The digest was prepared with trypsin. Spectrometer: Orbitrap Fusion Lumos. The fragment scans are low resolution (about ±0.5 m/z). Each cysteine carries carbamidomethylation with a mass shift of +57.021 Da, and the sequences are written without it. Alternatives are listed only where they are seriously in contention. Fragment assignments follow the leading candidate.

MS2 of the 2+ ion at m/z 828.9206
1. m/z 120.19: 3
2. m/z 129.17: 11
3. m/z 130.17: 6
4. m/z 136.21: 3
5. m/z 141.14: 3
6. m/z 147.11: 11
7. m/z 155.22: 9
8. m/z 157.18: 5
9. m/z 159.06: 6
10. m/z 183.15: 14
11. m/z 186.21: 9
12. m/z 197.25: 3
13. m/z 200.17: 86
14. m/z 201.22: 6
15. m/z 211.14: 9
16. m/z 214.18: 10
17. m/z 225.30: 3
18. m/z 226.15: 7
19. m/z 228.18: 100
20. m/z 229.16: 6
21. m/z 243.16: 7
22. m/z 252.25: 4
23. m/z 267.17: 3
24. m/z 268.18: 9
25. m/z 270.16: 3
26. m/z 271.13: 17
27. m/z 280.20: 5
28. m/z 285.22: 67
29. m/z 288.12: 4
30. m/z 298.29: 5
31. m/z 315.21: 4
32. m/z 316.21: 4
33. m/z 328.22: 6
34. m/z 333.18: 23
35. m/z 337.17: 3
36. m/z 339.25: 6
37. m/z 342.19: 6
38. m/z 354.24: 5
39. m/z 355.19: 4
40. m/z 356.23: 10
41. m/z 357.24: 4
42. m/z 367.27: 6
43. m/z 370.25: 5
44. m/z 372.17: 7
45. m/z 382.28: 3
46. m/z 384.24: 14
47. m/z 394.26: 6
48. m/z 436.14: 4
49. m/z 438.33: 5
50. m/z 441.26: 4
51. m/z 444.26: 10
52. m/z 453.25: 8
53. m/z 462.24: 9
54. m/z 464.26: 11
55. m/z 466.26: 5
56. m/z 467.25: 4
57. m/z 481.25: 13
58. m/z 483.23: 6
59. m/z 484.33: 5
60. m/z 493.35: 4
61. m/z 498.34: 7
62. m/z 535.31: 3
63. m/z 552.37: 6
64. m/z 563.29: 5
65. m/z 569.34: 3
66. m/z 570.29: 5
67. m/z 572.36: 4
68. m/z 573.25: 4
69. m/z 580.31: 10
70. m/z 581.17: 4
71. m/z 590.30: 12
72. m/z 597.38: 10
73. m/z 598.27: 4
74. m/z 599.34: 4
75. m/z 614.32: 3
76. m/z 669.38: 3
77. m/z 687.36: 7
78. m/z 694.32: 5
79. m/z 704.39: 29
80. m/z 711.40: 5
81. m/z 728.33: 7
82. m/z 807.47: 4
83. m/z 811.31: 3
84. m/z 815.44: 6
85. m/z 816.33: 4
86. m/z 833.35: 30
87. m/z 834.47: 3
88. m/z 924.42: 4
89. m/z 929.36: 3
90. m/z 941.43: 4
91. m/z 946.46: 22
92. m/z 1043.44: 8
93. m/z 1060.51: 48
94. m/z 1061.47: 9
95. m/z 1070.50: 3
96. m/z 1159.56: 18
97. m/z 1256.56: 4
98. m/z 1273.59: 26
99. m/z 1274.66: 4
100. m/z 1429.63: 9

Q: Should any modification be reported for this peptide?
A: No, none to report.

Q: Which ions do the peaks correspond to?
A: 129.17 y1-H2O+; 147.11 y1+; 159.06 Imm-W; 200.17 a2+; 211.14 b2-NH3+; 228.18 b2+; 267.17 b3-H2O+; 268.18 b3-NH3+; 285.22 b3+; 315.21 y2-H2O+; 316.21 y2-NH3+; 333.18 y2+; 356.23 a4+; 367.27 b4-NH3+; 384.24 b4+; 444.26 y3-H2O+; 462.24 y3+; 481.25 b5-NH3+; 498.34 b5+; 569.34 a6+; 572.36 y4-H2O+; 573.25 y4-NH3+; 580.31 b6-NH3+; 581.17 b6-NH3+ 13C; 590.30 y4+; 597.38 b6+; 598.27 b6+ 13C; 694.32 b7-NH3+; 704.39 y5+; 711.40 b7+; 807.47 b8-NH3+; 815.44 y6-H2O+; 833.35 y6+; 834.47 y6+ 13C; 946.46 y7+; 1043.44 y8-NH3+; 1060.51 y8+; 1061.47 y8+ 13C; 1159.56 y9+; 1256.56 y10-NH3+; 1273.59 y10+; 1274.66 y10+ 13C; 1429.63 y12+

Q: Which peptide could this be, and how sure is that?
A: NLGVNVNLENQEWK, high, 99%

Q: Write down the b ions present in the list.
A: b2, b3, b4, b5, b6 and b7.

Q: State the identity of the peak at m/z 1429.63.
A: At m/z 1429.63: y12+, corresponding to the last 12 residues (GVNVNLENQEWK), charge 1+.

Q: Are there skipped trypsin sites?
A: No.

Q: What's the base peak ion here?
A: The ion at m/z 228.18 is b2+, corresponding to the first 2 residues (NL), charge 1+.